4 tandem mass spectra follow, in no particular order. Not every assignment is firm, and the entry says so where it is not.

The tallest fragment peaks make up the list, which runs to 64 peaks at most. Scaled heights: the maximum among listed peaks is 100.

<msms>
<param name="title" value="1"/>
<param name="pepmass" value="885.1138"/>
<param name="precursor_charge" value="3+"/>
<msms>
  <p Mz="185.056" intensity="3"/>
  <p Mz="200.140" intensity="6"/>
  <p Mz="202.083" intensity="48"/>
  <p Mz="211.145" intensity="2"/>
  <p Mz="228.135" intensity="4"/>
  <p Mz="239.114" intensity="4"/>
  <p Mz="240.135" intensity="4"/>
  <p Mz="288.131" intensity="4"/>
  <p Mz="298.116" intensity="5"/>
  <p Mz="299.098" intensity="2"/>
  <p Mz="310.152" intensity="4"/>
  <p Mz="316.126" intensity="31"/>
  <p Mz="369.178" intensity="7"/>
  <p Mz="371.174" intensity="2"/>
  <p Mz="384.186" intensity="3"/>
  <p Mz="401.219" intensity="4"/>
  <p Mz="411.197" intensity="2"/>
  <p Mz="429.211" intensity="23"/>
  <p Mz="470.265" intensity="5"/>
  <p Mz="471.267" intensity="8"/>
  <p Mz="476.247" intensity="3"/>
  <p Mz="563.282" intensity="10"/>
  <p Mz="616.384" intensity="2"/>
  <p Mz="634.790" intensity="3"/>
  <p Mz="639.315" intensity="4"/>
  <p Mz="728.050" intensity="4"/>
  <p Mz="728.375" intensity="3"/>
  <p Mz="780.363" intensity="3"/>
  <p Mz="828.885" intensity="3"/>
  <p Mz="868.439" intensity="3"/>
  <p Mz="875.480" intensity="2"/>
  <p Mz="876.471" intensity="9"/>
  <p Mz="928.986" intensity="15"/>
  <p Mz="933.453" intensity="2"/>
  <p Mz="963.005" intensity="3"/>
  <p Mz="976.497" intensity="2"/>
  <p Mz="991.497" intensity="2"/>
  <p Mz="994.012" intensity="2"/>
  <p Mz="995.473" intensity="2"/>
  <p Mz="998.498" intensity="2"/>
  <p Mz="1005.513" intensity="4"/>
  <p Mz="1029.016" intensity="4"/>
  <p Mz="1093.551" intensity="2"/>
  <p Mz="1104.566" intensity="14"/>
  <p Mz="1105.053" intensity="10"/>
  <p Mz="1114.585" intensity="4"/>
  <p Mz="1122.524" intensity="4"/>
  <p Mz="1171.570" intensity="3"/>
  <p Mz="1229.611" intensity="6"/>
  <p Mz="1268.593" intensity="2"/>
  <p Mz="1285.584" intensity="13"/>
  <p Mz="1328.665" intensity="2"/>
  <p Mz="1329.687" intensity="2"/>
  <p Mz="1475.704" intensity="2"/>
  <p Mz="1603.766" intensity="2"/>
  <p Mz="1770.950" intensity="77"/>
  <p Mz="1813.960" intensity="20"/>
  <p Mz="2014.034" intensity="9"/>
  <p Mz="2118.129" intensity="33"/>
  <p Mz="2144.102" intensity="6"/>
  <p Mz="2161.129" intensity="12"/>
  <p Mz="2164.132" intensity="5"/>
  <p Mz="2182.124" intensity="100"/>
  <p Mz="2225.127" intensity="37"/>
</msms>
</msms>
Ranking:
  NSNLPAAEPLK[Carbamyl]M[Oxidation]SHVESLLSSNQK (toss-up)
Fragment annotation:
185.056  b2-NH3
202.083  b2
240.135  PAA internal
288.131  a3
298.116  b3-H2O
299.098  b3-NH3
316.126  b3
369.178  PAAE internal
411.197  b4-H2O
429.211  b4
476.247  y4
563.282  y5
780.363  b8-NH3
876.471  y8
928.986  y16(2+)
1005.513  y9
1029.016  y18(2+)
1104.566  y20-NH3(2+)
1328.665  y12
1475.704  y13
2161.129  y20-CH4SO
2225.127  y20

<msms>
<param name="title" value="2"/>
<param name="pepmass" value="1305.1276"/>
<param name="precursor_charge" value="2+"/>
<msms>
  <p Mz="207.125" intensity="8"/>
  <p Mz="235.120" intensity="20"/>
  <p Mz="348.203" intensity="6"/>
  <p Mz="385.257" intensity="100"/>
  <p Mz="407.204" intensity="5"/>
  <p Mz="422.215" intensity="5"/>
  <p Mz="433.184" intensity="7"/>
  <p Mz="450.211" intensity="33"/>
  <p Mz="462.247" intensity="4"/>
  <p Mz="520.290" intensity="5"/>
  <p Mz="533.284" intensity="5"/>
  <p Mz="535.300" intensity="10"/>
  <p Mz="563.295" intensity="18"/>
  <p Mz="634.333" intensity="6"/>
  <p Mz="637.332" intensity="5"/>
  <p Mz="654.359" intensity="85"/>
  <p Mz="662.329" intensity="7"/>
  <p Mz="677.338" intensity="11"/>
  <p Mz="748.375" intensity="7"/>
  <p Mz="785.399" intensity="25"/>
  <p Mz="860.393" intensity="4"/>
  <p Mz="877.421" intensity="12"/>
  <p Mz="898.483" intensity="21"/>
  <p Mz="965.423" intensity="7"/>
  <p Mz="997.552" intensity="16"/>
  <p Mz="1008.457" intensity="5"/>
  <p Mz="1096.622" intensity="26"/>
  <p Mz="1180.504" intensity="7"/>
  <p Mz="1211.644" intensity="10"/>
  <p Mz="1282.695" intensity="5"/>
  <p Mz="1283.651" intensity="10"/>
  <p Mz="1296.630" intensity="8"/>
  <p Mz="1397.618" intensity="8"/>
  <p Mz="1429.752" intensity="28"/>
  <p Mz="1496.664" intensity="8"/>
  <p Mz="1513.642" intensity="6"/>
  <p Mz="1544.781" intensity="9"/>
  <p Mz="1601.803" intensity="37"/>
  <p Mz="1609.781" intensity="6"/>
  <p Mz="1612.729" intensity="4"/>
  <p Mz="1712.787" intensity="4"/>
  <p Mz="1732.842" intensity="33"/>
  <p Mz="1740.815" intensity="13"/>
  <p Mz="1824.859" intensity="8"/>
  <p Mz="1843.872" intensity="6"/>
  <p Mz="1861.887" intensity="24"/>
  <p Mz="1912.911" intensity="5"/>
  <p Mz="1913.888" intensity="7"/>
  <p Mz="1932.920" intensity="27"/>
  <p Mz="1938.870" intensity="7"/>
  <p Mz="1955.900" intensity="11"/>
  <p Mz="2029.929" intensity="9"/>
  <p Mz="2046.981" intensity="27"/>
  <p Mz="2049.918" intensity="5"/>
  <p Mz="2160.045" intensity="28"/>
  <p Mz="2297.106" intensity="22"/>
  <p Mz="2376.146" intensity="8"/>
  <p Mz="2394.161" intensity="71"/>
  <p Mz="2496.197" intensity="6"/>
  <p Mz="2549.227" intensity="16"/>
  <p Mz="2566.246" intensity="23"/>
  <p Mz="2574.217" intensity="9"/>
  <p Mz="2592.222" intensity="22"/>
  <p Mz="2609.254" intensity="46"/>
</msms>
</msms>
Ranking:
  [Carbamyl]-ATPHINAEMGDFADVVLMPGDPLR (very likely)
Fragment annotation:
207.125  PH-CO internal
235.120  PH internal
348.203  PHI internal
385.257  y3
422.215  a4
450.211  b4
462.247  PHIN internal
533.284  PHINA internal
535.300  a5
563.295  b5
637.332  y6-NH3
654.359  y6
662.329  PHINAE internal
677.338  b6
748.375  b7
785.399  y7
860.393  b8-NH3
877.421  b8
898.483  y8
997.552  y9
1008.457  b9
1096.622  y10
1180.504  b11
1211.644  y11
1282.695  y12
1429.752  y13
1513.642  b14
1544.781  y14
1601.803  y15
1732.842  y16
1824.859  b17
1843.872  y17-H2O
1861.887  y17
1932.920  y18
1938.870  b18-NH3
1955.900  b18
2029.929  y19-NH3
2046.981  y19
2160.045  y20
2297.106  y21
2376.146  y22-H2O
2394.161  y22
2609.254  precursor

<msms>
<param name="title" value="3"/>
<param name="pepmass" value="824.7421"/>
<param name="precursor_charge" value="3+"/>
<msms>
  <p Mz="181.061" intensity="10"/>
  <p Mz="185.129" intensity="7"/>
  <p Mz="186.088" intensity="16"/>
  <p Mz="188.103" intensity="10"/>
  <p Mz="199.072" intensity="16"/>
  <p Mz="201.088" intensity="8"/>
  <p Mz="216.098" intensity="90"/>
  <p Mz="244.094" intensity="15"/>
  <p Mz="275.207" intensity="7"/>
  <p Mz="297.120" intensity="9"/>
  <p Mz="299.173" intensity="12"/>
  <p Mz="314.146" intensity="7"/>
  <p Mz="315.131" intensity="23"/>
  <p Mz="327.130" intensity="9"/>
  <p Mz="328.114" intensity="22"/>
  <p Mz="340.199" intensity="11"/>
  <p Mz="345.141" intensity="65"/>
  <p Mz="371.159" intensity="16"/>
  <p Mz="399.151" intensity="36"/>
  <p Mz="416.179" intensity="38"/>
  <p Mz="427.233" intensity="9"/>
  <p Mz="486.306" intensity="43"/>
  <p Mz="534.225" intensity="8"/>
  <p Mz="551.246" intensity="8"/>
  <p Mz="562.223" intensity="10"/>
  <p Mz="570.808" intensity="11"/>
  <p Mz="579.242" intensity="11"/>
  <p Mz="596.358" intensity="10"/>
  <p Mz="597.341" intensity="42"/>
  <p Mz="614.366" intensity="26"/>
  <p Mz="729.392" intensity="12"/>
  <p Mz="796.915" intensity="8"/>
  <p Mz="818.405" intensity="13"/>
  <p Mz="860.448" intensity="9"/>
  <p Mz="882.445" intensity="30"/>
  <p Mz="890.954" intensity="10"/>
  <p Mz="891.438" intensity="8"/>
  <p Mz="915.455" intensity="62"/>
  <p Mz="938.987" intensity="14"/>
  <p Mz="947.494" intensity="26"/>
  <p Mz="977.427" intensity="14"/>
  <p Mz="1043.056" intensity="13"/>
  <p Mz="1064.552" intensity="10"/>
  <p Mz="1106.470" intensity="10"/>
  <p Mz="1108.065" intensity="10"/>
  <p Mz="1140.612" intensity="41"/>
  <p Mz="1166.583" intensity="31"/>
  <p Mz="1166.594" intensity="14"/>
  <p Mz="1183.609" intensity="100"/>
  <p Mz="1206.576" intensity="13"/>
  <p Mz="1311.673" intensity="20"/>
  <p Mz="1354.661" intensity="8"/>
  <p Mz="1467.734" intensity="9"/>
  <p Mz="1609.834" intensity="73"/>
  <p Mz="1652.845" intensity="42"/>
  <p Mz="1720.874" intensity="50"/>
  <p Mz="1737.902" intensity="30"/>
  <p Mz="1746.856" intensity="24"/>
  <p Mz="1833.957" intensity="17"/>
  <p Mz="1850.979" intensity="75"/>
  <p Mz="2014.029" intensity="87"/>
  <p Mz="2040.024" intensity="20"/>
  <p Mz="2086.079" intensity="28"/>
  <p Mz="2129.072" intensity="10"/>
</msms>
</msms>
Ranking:
  TNEAYLQGQLGNPK[Carbamyl]GEDQPNKK (toss-up)
Fragment annotation:
186.088  QG internal
188.103  a2
199.072  b2-NH3
201.088  EA internal
216.098  b2
244.094  NE internal
275.207  y2
297.120  NEA-H2O internal
299.173  y5-NH3(2+)
314.146  QGQ internal
315.131  NEA internal
327.130  b3-H2O
328.114  b3-NH3
340.199  PNK internal
345.141  b3
399.151  b4-NH3
416.179  b4
427.233  LQGQ internal
486.306  y4
551.246  a5
562.223  b5-NH3
579.242  b5
597.341  y5-NH3
614.366  y5
729.392  y6
818.405  y15-NH3(2+)
882.445  y16-NH3(2+)
890.954  y16(2+)
915.455  y8
938.987  y17-NH3(2+)
947.494  y17(2+)
1064.552  y19(2+)
1166.583  y10-NH3
1183.609  y10
1354.661  y12
1652.845  y15
2040.024  y18-NH3

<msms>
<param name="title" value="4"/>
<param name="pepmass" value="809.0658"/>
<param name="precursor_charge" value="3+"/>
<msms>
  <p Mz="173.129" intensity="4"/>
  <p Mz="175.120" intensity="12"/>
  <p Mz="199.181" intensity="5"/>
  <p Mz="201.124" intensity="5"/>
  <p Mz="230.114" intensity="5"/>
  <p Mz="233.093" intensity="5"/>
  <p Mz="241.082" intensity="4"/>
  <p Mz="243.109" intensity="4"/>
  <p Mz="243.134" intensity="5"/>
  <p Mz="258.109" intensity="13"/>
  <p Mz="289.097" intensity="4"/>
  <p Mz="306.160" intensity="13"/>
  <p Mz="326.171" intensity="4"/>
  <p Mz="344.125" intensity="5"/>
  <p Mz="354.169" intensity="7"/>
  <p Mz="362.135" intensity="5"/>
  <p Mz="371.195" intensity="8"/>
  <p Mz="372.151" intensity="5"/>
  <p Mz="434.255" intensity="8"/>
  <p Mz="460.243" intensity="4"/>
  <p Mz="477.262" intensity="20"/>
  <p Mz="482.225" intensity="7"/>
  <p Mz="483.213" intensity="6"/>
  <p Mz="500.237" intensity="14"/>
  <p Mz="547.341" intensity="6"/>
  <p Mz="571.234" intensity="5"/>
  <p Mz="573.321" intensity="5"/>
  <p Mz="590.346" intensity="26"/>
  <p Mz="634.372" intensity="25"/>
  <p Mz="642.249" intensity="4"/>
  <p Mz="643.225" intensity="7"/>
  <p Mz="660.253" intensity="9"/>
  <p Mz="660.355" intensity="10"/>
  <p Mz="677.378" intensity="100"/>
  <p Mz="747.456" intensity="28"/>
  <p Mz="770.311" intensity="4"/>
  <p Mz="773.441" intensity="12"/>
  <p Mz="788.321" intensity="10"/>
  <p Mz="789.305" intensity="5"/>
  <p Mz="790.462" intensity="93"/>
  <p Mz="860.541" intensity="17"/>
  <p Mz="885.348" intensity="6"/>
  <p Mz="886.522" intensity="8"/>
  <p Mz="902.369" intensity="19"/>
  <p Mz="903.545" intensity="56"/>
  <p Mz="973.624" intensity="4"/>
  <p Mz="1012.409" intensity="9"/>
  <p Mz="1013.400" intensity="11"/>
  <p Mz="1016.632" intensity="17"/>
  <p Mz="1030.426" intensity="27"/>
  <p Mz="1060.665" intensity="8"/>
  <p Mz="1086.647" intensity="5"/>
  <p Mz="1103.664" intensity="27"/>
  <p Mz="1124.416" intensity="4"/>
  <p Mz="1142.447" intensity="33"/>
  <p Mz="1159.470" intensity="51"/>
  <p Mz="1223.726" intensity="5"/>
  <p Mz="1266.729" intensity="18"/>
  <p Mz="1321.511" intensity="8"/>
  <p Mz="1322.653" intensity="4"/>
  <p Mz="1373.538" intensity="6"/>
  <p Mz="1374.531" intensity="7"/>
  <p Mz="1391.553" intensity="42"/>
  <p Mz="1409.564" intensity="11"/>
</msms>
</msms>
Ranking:
  QEIEC[Carbamidomethyl]QNQEYSLLLSIK[Carbamyl]MR (very likely)
Fragment annotation:
173.129  SL-CO internal
175.120  y1
201.124  SL internal
230.114  a2
241.082  b2-NH3
243.109  QN internal
243.134  EI internal
258.109  b2
289.097  C[Carbamidomethyl]Q internal
306.160  y2
354.169  b3-NH3
371.195  b3
372.151  NQE internal
477.262  y3
482.225  b4-H2O
483.213  b4-NH3
500.237  b4
573.321  y4-NH3
590.346  y4
660.355  y5-NH3
677.378  y5
770.311  b6-H2O
773.441  y6-NH3
788.321  b6
790.462  y6
885.348  b7-NH3
886.522  y7-NH3
902.369  b7
903.545  y7
1012.409  b8-H2O
1013.400  b8-NH3
1016.632  y8
1030.426  b8
1103.664  y9
1142.447  b9-NH3
1159.470  b9
1266.729  y10
1391.553  b11-H2O
1409.564  b11

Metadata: Origin (species): Enterobacter cloacae. The protease here was trypsin. Measurements were performed with Q Exactive Plus as the instrument. Multiply charged fragments may be listed at their singly charged m/z, since the data were charge-deconvoluted.